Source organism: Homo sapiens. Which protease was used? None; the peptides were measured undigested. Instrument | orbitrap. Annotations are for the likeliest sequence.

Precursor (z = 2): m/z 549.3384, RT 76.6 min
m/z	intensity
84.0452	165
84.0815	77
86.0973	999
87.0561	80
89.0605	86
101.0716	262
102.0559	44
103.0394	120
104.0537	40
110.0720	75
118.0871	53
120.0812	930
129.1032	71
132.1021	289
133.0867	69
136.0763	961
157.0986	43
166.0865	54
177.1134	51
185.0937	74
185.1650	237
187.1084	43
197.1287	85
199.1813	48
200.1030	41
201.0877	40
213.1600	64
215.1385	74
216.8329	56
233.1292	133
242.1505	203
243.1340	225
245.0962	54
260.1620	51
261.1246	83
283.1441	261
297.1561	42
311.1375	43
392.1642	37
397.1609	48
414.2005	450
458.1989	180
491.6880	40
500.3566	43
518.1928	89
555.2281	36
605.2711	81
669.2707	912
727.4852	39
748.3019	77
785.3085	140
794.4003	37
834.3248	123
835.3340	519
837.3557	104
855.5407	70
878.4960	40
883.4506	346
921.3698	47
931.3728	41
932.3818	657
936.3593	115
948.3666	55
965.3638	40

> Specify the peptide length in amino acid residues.
9 residues in total.

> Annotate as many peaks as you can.
y1 (132.1021), y4 (500.3566), y6 (727.4852), y7 (855.5407), b2 (243.1340), y2-H2O (213.1600), a2 (215.1385), Imm-E-H2O (84.0452), Imm-L/I (86.0973), Imm-N (87.0561), Imm-Q (101.0716), Imm-E (102.0559)

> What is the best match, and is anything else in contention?
- LEQNLIRVI: fairly confident, 90%

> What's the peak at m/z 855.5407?
m/z 855.5407 represents y7, namely the last 7 residues (QNLIRVI), charge 1+.

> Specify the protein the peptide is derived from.
26S proteasome non-ATPase regulatory subunit 11 (PSMD11, O00231), residues 331 to 339.